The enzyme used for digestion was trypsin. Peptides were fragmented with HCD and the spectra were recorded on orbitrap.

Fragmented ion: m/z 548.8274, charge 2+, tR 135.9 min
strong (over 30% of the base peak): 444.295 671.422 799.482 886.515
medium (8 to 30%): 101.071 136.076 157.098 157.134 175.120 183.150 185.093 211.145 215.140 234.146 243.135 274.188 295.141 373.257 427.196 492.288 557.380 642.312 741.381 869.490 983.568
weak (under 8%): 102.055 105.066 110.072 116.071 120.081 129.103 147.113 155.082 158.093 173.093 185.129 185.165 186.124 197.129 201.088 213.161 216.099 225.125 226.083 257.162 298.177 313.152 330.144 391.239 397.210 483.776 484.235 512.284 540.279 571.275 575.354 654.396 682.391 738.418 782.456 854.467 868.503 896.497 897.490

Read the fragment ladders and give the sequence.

Charge 2+ and m/z 548.8274 put the neutral mass of the precursor at 1095.640 Da.

y series, reading in from the C-terminus, initial value water plus a proton (19.018):
y1 175.120: +156.102 = R
y2 274.188: +99.068 = V
y3 373.257: +99.069 = V
y4 444.295: +71.038 = A
y5 557.380: +113.085 = L/I
y6 671.422: +114.042 = N
y7 799.482: +128.060 = Q
y8 886.515: +87.033 = S
y9 983.568: +97.053 = P
Mass difference, last y ion to MH+: 113.08 = L/I

In the b series, reading runs from the N-terminus and begins at a proton (1.007):
b2 211.145: +210.138 = a gap that fits L/I + P (order open)
b3 298.177: +87.032 = S
b5 540.279: +242.102 = a gap that fits N + Q (order open)

It matches LPSQNIAVVR, which is 1095.640 Da by calculation. Telling L from I takes more than these masses.

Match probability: 99%
Interpreted peaks:
175.120  y1
274.188  y2
373.257  y3
444.295  y4
557.380  y5
671.422  y6
799.482  y7
886.515  y8
983.568  y9
492.288  y9++
211.145  b2
298.177  b3
540.279  b5
158.093  y1-NH3
257.162  y2-NH3
654.396  y6-NH3
782.456  y7-NH3
868.503  y8-H2O
869.490  y8-NH3
483.776  y9-NH3++
183.150  a2
512.284  a5
157.098  int(PS-CO)
157.134  int(IA-CO)
185.093  int(PS)
185.129  int(IA)
216.099  int(SQ)
295.141  int(PSQ-H2O)
313.152  int(PSQ)
330.144  int(SQN)
427.196  int(PSQN)
101.071  Imm-Q
Probably co-isolated: ELIVASSYSK/2 at m/z 548.80, with y1 147.113, y2 234.146, b2 243.135, y3 397.210, y5 571.275, y6 642.312, y7 741.381, y8 854.467